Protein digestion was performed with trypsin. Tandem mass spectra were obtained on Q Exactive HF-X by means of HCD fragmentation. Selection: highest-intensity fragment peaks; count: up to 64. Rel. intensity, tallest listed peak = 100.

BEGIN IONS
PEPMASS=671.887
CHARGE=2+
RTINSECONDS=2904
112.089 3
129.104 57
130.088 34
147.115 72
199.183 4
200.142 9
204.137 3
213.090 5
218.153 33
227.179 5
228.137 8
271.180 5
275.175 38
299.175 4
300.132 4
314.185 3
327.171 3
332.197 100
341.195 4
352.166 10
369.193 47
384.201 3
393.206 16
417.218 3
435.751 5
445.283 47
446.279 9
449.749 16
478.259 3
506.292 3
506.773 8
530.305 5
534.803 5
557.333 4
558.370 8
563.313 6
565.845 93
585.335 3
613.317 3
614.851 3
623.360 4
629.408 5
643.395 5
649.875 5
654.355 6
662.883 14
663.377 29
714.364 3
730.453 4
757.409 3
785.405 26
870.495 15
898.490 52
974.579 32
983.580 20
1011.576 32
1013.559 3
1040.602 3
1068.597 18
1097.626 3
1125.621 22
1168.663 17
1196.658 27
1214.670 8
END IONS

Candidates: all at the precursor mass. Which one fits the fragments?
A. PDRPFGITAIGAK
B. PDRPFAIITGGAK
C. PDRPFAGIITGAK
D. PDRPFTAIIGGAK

D.

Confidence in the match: near certain
Peak assignments: 332.197 [y(4)]; 565.845 [y(11)^2]; 147.115 [y(1)]; 129.104 [y(1)-H2O]; 898.490 [b(8)]; 369.193 [b(3)]; 445.283 [y(5)]; 275.175 [y(3)]; 130.088 [y(1)-NH3]; 218.153 [y(2)]; 974.579 [y(10)]; 1011.576 [b(9)]; 663.377 [precursor-NH3^2]; 1196.658 [b(12)]; 785.405 [b(7)]; 1125.621 [b(11)]; 983.580 [a(9)]; 1068.597 [b(10)]; 1168.663 [a(12)]; 393.206 [b(7)^2]; 449.749 [b(8)^2]; 870.495 [a(8)]; 662.883 [precursor-H2O^2]; 352.166 [b(3)-NH3]; 200.142 [y(2)-H2O]; 228.137 [int. IGG]; 558.370 [y(6)]; 563.313 [b(11)^2]; 534.803 [b(10)^2]; 629.408 [y(7)]; 213.090 [b(2)]; 530.305 [int. PFTAI]; 227.179 [int. II]; 299.175 [int. IGGA]; 730.453 [y(8)]; 199.183 [int. II-CO]; 557.333 [y(11)-NH3^2]; 341.195 [a(3)]; 623.360 [y(12)^2]; 506.292 [b(9)^2]; 112.089 [immonium R-NH3]; 417.218 [int. PFTA]; 757.409 [a(7)]; 1097.626 [a(11)]; 714.364 [b(6)]; 613.317 [b(5)]; 1040.602 [a(10)]; 314.185 [y(4)-H2O]; 384.201 [b(7)-H2O^2]; 614.851 [y(12)-NH3^2]